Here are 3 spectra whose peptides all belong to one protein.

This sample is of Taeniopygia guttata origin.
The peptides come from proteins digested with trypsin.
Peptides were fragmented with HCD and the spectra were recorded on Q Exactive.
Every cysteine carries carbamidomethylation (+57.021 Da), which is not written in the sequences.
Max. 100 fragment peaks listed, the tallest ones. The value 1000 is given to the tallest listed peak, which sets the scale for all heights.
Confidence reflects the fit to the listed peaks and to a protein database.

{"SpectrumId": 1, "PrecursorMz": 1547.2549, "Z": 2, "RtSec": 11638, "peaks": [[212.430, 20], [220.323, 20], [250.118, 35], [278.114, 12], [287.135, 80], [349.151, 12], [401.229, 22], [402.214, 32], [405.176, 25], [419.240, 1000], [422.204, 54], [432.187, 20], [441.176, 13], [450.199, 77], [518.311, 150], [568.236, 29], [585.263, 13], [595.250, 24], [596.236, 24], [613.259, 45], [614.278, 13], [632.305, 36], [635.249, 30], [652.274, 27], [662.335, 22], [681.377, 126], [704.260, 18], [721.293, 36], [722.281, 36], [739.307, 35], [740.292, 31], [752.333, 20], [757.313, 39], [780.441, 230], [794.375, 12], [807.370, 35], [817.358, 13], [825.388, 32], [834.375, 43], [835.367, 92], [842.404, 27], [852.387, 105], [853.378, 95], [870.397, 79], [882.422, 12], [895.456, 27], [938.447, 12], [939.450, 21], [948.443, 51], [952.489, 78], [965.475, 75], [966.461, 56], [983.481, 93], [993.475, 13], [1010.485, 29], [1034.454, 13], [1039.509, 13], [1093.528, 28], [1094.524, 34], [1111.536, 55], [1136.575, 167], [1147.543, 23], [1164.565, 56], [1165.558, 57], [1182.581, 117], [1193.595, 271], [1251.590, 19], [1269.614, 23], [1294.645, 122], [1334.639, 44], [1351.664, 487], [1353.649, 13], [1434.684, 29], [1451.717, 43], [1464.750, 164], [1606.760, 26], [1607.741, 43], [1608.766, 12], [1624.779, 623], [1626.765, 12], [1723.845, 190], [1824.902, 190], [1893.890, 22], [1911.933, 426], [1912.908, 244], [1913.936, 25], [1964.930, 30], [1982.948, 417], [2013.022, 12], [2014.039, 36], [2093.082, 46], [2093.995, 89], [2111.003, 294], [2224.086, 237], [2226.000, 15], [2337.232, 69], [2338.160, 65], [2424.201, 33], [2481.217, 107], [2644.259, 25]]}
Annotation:
| m/z | ion |
|---|---|
| 419.240 | y3 |
| 1624.779 | y15 |
| 1351.664 | y13 |
| 1911.933 | y18 |
| 1982.948 | y19 |
| 2111.003 | y20 |
| 1193.595 | y11 |
| 2224.086 | y21 |
| 780.441 | y6 |
| 1824.902 | y17 |
| 1723.845 | y16 |
| 1136.575 | y10 |
| 1464.750 | y14 |
| 518.311 | y4 |
| 681.377 | y5 |
| 1294.645 | y12 |
| 1182.581 | b11 |
| 2481.217 | y24 |
| 852.387 | b8-H2O |
| 853.378 | b8-NH3 |
| 983.481 | b9 |
| 2093.995 | y20-NH3 |
| 287.135 | b3 |
| 870.397 | b8 |
| 952.489 | y8 |
| 450.199 | b4 |
| 965.475 | b9-H2O |
| 1165.558 | b11-NH3 |
| 1164.565 | b11-H2O |
| 966.461 | b9-NH3 |
| 1111.536 | b10 |
| 422.204 | a4 |
| 613.259 | b5 |
| 1334.639 | y13-NH3 |
| 1607.741 | y15-NH3 |
| 1451.717 | b14-H2O |
| 757.313 | b7 |
| 250.118 | internal NY-CO |
| 739.307 | b7-H2O |
| 1094.524 | b10-NH3 |
| 2424.201 | y23 |
| 402.214 | y3-NH3 |
| 740.292 | b7-NH3 |
| 1964.930 | y19-H2O |
| 1093.528 | b10-H2O |
| 652.274 | b6-H2O |
| 842.404 | a8 |
| 895.456 | y7 |
| 1606.760 | y15-H2O |
| 596.236 | b5-NH3 |
| 595.250 | b5-H2O |
| 1269.614 | b12 |
| 401.229 | y3-H2O |
| 1893.890 | y18-H2O |
| 432.187 | b4-H2O |
| 1251.590 | b12-H2O |
| 1353.649 | b13-NH3 |
| 585.263 | a5 |
| 1039.509 | y9 |
| 441.176 | internal NYY |
| 349.151 | internal ANY |
| 278.114 | internal NY |
Top hit: TANYYGSLLQASTVCLGTGPSGDVYVPFR
Reliability: confident

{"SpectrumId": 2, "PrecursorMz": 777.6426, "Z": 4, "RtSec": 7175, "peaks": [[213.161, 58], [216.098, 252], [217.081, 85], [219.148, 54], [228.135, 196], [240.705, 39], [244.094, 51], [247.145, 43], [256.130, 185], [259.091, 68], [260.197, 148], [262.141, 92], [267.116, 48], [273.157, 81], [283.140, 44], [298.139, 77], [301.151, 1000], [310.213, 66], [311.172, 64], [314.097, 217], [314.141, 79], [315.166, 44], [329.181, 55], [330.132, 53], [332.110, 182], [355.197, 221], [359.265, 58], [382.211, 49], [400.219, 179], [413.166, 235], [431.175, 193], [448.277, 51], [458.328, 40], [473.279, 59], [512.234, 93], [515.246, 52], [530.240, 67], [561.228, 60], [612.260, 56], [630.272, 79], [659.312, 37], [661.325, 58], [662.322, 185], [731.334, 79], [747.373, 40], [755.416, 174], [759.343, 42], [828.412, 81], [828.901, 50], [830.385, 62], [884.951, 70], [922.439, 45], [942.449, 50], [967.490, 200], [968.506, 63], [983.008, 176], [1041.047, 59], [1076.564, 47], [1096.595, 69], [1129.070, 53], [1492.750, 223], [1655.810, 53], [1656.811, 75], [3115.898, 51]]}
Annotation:
| m/z | ion |
|---|---|
| 301.151 | b3 |
| 216.098 | internal QD-CO |
| 1492.750 | y13 |
| 314.097 | internal DDT-H2O |
| 967.490 | y8 |
| 228.135 | internal VQ |
| 431.175 | internal VDDT |
| 332.110 | internal DDT |
| 400.219 | b4 |
| 983.008 | y17 2+ |
| 755.416 | y6 |
| 260.197 | y2 |
| 217.081 | internal DT |
| 273.157 | a3 |
| 828.412 | y14 2+ |
| 630.272 | b6 |
| 731.334 | b7 |
| 1656.811 | y14 isotope |
| 884.951 | y15 2+ |
| 310.213 | internal PVL |
| 311.172 | internal NPV |
| 830.385 | b8 |
| 359.265 | y3 |
| 661.325 | y11-NH3 2+ |
| 213.161 | internal VL |
| 612.260 | b6-H2O |
| 329.181 | internal TVQ |
| 1655.810 | y14 |
| 515.246 | b5 |
| 244.094 | internal QD |
| 382.211 | b4-H2O |
| 283.140 | b3-H2O |
| 458.328 | y4 |
Top hit: SNVVDDTVQANPVLYGPQDKPDHCVVIK
Reliability: confident

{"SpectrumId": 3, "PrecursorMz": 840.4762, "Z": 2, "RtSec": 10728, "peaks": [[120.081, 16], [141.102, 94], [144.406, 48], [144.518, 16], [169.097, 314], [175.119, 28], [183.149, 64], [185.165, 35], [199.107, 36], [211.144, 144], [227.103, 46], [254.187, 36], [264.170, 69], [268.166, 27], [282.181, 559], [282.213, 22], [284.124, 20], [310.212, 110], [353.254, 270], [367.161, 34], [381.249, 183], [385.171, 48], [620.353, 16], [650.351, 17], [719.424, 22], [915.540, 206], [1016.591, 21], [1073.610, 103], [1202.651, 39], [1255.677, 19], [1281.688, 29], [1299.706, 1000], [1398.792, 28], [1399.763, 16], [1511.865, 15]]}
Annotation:
| m/z | ion |
|---|---|
| 1299.706 | y12 |
| 282.181 | b3 |
| 169.097 | b2 |
| 353.254 | a4 |
| 915.540 | y8 |
| 381.249 | b4 |
| 211.144 | internal PL |
| 310.212 | internal PLV |
| 1073.610 | y10 |
| 141.102 | a2 |
| 264.170 | b3-H2O |
| 183.149 | internal PL-CO |
| 385.171 | internal PEGT |
| 227.103 | internal PE |
| 1202.651 | y11 |
| 199.107 | internal TP |
| 254.187 | a3 |
| 1281.688 | y12-H2O |
| 175.119 | y1 |
| 719.424 | y6 |
| 1016.591 | y9 |
| 284.124 | internal PEG |
| 650.351 | y12 2+ |
| 620.353 | y5 |
| 120.081 | immonium F |
| 1511.865 | y14 |
Top hit: APLVPEGTPVVNALFR
Reliability: confident

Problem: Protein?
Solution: inositol-3-phosphate synthase (ISYNA1, A0A674GQI4).

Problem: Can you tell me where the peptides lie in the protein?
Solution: TANYYGSLLQASTVCLGTGPSGDVYVPFR (93-121), SNVVDDTVQANPVLYGPQDKPDHCVVIK (354-381), APLVPEGTPVVNALFR (463-478).

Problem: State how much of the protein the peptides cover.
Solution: The peptides include 73 of the 759 residues of the protein (10%).